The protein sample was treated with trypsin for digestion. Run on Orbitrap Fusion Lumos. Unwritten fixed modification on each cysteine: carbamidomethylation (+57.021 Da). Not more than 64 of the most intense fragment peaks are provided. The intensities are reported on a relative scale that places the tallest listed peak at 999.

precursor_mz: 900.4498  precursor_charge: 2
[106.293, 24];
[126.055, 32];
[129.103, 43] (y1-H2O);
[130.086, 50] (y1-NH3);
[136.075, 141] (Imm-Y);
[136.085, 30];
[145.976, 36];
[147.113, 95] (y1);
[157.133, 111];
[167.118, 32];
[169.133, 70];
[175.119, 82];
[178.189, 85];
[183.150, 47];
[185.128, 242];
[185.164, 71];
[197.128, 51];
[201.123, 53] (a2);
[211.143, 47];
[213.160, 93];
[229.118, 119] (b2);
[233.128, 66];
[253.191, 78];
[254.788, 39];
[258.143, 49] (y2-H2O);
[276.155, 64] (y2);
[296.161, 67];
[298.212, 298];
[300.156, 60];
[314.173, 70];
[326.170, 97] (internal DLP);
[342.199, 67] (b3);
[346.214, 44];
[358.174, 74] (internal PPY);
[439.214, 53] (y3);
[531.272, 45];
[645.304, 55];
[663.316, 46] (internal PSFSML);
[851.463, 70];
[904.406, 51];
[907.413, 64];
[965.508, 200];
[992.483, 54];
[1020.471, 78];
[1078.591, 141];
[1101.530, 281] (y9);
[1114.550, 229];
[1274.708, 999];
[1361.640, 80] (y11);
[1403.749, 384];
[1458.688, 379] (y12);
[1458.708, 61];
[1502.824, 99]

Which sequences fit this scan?
LDLPPYPSFSMLYEK, probability 0.99

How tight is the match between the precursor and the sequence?
That is an error of -0.1 ppm, since the calculated m/z is 900.4499.